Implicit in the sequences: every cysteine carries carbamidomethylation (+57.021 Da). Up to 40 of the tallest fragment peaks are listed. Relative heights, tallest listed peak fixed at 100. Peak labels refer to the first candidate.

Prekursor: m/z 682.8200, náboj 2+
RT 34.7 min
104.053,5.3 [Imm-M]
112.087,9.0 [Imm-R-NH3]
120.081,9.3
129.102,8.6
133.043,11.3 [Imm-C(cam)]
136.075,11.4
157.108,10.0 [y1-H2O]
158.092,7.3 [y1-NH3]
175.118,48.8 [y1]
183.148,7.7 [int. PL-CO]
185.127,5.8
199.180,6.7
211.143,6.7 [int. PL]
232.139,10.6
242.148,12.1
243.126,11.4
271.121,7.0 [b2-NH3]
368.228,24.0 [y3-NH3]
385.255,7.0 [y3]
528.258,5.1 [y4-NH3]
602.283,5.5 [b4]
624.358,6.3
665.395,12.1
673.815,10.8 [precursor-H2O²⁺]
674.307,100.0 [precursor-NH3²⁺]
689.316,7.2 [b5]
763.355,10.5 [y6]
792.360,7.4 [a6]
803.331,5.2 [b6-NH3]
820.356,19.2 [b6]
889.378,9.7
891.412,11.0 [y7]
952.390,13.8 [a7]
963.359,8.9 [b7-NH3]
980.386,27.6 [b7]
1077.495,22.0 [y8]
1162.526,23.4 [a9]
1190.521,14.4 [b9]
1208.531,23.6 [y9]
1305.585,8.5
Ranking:
#1 RMWQSMCPLR	99%
PTMs: only the fixed ones | Theoretical neutral mass: 1363.6312 Da | Mass error: -4.2 ppm | Matched intensity: 80% | Bond coverage: 8 of 9 | Organism: Homo sapiens | Residues the ladder does not order: P8-L9

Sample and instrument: The analysed material came from Homo sapiens. Conditions of this sample: strain: HEK293; material: cells; extract: total proteome; method: SILAC labelling; fraction: 14. Protease for the digest: trypsin. How were the ions fragmented? By HCD.